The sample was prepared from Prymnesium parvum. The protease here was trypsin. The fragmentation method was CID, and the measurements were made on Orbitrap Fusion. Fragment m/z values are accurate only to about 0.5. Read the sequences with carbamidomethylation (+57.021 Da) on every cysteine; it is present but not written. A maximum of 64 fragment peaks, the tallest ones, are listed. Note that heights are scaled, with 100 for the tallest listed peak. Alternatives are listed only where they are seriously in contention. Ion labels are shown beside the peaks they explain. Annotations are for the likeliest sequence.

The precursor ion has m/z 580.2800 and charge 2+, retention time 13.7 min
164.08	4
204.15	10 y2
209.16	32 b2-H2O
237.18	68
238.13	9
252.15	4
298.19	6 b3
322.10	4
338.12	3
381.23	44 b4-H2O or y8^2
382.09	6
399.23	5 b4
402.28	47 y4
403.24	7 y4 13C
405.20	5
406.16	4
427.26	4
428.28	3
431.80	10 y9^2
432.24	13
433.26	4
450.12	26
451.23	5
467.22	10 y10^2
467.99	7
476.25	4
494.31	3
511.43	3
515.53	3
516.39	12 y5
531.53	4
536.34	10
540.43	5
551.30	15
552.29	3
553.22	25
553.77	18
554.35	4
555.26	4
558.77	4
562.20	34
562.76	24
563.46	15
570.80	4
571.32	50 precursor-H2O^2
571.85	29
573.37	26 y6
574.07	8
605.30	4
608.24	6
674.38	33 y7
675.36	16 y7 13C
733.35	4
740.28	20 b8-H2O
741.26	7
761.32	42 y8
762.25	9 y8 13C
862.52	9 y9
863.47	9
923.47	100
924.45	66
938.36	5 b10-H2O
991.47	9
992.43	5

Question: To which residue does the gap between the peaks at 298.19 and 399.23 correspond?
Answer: Peak-to-peak difference 101.04; matches threonine (T), residue mass 101.05.

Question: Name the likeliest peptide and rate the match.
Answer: EPATSTGNPTGK
Confidence: confident, 99%
Other possibilities: none

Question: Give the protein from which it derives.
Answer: Thioredoxin domain-containing protein (AB1Y20_019199, A0AB34JUF4), residues 102 to 113.

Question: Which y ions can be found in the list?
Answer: y2, y4, y5, y6, y7, y8, y9 and y10.